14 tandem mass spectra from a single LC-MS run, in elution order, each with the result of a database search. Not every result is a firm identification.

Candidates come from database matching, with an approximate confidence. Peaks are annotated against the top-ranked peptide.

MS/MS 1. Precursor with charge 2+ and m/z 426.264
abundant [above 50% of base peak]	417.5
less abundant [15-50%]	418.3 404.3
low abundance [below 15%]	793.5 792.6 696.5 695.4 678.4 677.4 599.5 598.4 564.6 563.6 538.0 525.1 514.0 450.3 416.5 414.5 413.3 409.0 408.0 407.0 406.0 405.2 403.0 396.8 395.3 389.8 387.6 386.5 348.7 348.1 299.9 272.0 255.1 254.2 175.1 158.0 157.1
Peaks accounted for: nothing assigned
Best match: unknown
Neutral mass: 850.513 Da

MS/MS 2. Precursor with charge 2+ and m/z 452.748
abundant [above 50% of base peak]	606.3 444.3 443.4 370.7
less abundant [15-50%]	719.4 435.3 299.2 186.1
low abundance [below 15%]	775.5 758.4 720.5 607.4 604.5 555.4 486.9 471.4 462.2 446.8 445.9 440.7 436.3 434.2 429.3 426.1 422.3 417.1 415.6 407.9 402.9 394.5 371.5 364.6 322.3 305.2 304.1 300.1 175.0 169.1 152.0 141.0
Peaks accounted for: 169.1 [b(2)-NH3], 186.1 [b(2)], 299.2 [b(3)], 434.2 [a(4)], 443.4 [y(4)], 462.2 [b(4)], 606.3 [y(5)], 607.4 [y(5) isotope], 719.4 [y(6)], 720.5 [y(6) isotope], 758.4 [b(7)]
Best match: GQLYPAQK [0.80]
Neutral mass: 903.481 Da

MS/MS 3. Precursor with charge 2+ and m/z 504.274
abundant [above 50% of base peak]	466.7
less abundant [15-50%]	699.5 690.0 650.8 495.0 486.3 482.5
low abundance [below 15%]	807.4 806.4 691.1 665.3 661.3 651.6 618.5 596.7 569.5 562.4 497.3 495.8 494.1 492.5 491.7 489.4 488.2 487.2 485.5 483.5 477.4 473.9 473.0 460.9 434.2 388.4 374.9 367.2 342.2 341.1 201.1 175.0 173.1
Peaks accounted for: nothing assigned
Best match: none found
Neutral mass: 1006.533 Da

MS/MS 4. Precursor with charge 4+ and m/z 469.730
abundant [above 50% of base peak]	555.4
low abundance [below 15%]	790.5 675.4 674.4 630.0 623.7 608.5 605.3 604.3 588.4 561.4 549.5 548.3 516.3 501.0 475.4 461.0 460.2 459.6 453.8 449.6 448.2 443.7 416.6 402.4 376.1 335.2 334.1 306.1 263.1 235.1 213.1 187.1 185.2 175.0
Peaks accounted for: 175.0 [y(1)], 185.2 [a(2)], 213.1 [b(2)], 306.1 [y(2)], 461.0 [b(9) 2+], 501.0 [y(13) 3+], 548.3 [b(5)], 555.4 [y(14) 3+], 588.4 [y(15) 3+], 608.5 [y(10) 2+]
Best match: IVYGDIGSDHREEVMR [0.85]
Mods: none
Neutral mass: 1874.891 Da

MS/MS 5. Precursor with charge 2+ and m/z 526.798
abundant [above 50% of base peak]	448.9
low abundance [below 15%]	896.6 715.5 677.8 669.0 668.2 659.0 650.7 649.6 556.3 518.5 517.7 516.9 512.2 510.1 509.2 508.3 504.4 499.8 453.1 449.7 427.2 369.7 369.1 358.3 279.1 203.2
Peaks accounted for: nothing assigned
Best match: unassigned
Neutral mass: 1051.581 Da

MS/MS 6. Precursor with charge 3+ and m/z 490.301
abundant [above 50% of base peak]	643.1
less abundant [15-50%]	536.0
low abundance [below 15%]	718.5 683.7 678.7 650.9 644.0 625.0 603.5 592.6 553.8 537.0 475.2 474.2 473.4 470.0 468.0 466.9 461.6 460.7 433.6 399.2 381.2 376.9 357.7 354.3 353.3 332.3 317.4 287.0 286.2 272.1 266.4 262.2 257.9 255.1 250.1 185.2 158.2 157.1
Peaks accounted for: 185.2 [b(2)], 286.2 [b(3)], 357.7 [y(9) 3+], 381.2 [b(4)-H2O], 536.0 [y(9) 2+], 592.6 [y(10) 2+], 643.1 [y(11) 2+]
Best match: AITLPTLLDTVRR [0.85]
Mods: none
Neutral mass: 1467.881 Da

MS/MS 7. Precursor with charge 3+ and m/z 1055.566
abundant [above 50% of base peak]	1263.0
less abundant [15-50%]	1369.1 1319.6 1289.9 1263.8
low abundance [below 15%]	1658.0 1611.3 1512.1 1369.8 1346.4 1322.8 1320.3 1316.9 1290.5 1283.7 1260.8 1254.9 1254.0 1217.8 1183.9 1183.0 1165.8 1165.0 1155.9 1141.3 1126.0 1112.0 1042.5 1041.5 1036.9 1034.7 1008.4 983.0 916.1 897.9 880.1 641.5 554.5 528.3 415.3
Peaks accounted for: 528.3 [b(5)], 641.5 [b(6)], 880.1 [y(24) 3+], 1155.9 [y(21)-H2O 2+], 1165.0 [y(21) 2+], 1263.0 [y(23) 2+], 1319.6 [y(24) 2+], 1369.1 [y(25) 2+]
Best match: ITDVVLPVPYGSVAANNC[Carbamidomethyl]LFPHLSPLDKK [0.60]
Neutral mass: 3163.676 Da

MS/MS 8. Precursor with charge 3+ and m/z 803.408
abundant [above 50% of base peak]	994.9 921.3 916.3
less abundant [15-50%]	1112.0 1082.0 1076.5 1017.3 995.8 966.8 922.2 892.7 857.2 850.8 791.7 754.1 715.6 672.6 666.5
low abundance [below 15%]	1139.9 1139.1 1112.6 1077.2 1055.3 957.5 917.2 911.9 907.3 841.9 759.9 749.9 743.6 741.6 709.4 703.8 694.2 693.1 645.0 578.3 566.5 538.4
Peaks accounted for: 578.3 [y(5)], 709.4 [y(6)], 743.6 [b(12) 2+], 850.8 [b(14) 2+], 916.3 [b(15) 2+], 957.5 [b(16)-H2O 2+], 966.8 [b(16) 2+], 1017.3 [b(17) 2+], 1082.0 [b(18) 2+], 1139.1 [b(19) 2+]
Best match: FIKPYFHINPPMLTMTTEDL [0.70]
Neutral mass: 2407.202 Da

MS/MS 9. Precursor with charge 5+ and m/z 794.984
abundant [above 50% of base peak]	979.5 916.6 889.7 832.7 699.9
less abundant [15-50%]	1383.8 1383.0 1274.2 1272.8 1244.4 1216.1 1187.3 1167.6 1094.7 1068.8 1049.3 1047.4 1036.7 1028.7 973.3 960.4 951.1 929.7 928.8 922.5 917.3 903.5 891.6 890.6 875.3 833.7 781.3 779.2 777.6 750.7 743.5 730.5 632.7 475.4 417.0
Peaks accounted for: nothing assigned
Best match: none found
Neutral mass: 3969.884 Da

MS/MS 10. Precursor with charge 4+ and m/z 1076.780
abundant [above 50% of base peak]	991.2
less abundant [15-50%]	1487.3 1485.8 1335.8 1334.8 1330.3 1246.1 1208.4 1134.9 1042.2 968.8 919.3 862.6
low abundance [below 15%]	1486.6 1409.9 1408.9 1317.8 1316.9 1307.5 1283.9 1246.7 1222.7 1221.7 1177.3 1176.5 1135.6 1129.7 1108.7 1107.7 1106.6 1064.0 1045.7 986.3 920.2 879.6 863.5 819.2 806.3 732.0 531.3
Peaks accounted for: 819.2 [y(14) 2+], 862.6 [y(15) 2+], 919.3 [y(16) 2+], 968.8 [y(17) 2+], 991.2 [y(26) 3+], 1042.2 [y(18) 2+], 1045.7 [b(10)-H2O], 1106.6 [y(19) 2+], 1134.9 [y(20) 2+], 1208.4 [y(21) 2+], 1221.7 [b(12)], 1307.5 [y(35) 3+], 1316.9 [b(13)-H2O], 1330.3 [y(23) 2+], 1334.8 [b(13) or b(25) 2+], 1485.8 [y(26) 2+]
Best match: DVNGALGC[Carbamidomethyl]LYGTLPDVDEFGQFVISPDVVNSFHQFGYVK [0.90]
Mods: carbamidomethylation on C8
Neutral mass: 4303.091 Da

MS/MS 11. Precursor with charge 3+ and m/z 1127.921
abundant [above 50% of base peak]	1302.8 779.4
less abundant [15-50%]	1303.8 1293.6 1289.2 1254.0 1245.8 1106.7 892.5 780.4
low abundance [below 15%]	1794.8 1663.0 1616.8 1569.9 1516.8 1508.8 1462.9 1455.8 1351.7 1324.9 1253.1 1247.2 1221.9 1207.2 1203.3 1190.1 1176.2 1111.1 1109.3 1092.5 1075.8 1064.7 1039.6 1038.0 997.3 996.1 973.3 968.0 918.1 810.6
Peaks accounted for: 779.4 [y(7)], 780.4 [y(7) isotope], 810.6 [b(8)], 892.5 [y(8)], 1075.8 [y(10)-NH3], 1092.5 [y(10)], 1109.3 [y(30) 3+], 1221.9 [y(11)], 1245.8 [b(23) 2+], 1455.8 [y(13)], 1663.0 [y(30) 2+]
Best match: GRDVLLGVPGVLYLMDDLYAESLLPGFSTDR [0.60]
Neutral mass: 3380.741 Da

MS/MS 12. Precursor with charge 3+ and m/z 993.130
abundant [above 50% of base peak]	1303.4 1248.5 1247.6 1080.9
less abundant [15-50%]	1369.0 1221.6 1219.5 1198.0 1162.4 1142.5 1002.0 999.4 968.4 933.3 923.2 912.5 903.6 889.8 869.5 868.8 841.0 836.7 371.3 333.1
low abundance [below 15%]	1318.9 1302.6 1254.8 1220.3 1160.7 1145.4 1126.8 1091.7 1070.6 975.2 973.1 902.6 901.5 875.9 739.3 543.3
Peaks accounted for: nothing assigned
Best match: no confident match
Neutral mass: 2976.368 Da

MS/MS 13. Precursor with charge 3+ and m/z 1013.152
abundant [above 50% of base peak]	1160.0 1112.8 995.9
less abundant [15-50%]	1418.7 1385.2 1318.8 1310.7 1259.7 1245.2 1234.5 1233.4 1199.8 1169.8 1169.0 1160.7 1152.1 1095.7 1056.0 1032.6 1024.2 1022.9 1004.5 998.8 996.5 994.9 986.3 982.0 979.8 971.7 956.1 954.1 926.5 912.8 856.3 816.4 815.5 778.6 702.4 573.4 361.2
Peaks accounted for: 361.2 [y(2)], 573.4 [y(4)], 702.4 [y(5)], 815.5 [y(6)], 816.4 [y(6) isotope], 926.5 [y(24) 3+], 998.8 [b(18) 2+], 1056.0 [b(19) 2+], 1160.0 [y(19) 2+], 1169.0 [b(21) 2+], 1233.4 [b(22) 2+]
Best match: EMASMAVGENSNYRVELDLLLEPDWR [0.80]
Neutral mass: 3036.434 Da

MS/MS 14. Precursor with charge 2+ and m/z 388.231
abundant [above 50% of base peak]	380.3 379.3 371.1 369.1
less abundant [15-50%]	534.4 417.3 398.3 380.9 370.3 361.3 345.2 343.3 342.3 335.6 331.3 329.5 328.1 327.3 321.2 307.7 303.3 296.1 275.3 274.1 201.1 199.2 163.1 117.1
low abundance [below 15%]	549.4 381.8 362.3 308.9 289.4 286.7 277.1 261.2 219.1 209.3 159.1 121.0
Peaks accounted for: nothing assigned
Best match: no confident match
Neutral mass: 774.447 Da

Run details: Species of origin: Trypanosoma brucei brucei TREU927. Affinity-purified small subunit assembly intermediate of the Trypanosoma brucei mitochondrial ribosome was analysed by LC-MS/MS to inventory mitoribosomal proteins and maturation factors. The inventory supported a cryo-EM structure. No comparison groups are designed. The sample: strain: TREU927; material: affinity-purified mitoribosomal small subunit assembly intermediate. Protein digestion was performed with trypsin. Note that the instrument was LTQ Orbitrap Elite. Low-resolution MS/MS; allow 0.5 m/z on fragment masses.